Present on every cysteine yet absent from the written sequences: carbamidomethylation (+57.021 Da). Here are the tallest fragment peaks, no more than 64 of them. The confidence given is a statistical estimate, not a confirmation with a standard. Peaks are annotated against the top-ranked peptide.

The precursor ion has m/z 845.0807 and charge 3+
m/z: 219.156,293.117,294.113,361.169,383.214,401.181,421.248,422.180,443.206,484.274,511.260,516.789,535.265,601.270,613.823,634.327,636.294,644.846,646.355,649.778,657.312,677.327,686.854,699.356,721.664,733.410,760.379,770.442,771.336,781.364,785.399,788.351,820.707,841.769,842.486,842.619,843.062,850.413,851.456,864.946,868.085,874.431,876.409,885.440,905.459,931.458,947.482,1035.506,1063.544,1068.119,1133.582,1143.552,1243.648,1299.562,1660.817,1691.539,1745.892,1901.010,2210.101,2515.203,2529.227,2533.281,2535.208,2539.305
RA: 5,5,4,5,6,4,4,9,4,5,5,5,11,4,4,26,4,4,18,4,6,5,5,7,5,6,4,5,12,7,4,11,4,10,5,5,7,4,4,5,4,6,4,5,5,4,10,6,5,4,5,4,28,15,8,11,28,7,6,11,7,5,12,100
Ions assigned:
422.180 → y3+ +SCR
535.265 → y4+ +L
634.327 → y5+ +V
733.410 → y6+ +V
1243.648 → y11+
686.854 → y12++ +E
1745.892 → y15+ +PIY
788.351 → b7+
613.823 → y11-NH3++
864.946 → y15-NH3++
771.336 → b7-NH3+
1143.552 → b10-H2O+
Potential peptides: {"AWNSDTLPIYEPGLNEVVLSCR": "fairly high, 90%"}
PTMs: only the fixed ones; Chemical formula: C112H173N29O36S; Matched intensity: 27%; Cleavages seen: 7 of 21; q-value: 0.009; Stretches of unproven order: A1-L7, P8-Y10, P12-E16, S20-R22

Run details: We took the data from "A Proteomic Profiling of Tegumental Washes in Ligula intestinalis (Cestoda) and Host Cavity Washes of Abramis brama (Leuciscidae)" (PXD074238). The study characterises the host–parasite interface between Ligula intestinalis plerocercoids and their fish host, the common bream. Proteomes of tegumental washes from the parasite surface and of body cavity washes from infected and uninfected bream were compared, with each sample run in duplicate. Sample details: extract: PBS wash with protease inhibitors. Digestion enzyme: trypsin. Acquisition was done on timsTOF Pro.